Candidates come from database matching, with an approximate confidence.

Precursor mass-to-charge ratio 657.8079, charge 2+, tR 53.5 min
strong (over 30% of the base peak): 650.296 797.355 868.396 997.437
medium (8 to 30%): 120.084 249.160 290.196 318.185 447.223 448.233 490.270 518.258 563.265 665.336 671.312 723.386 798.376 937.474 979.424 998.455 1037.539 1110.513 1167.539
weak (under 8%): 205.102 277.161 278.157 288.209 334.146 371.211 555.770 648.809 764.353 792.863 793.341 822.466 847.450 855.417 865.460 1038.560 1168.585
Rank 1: FGIEAFSDC[Carbamidomethyl]LR
Match confidence: 99%
Precursor mass error: -4.7 ppm
Share of listed intensity explained: 75%
Cleavages seen: 9 of 10
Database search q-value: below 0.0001
Neutral mass: 1313.601 Da
Order not shown by the fragments: L10-R11
Interpreted peaks: 797.355 y6; 997.437 y8; 868.396 y7; 650.296 y5; 1167.539 y10; 998.455 y8 iso1; 518.258 b5; 448.233 y3; 490.270 a5; 447.223 b4; 1110.513 y9; 290.196 a3; 120.084 F immonium; 563.265 y4; 979.424 y8-H2O; 665.336 b6; 318.185 b3; 288.209 y2; 555.770 y9^2+; 648.809 prec-H2O^2+; 205.102 b2

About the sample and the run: The peptides come from proteins digested with trypsin.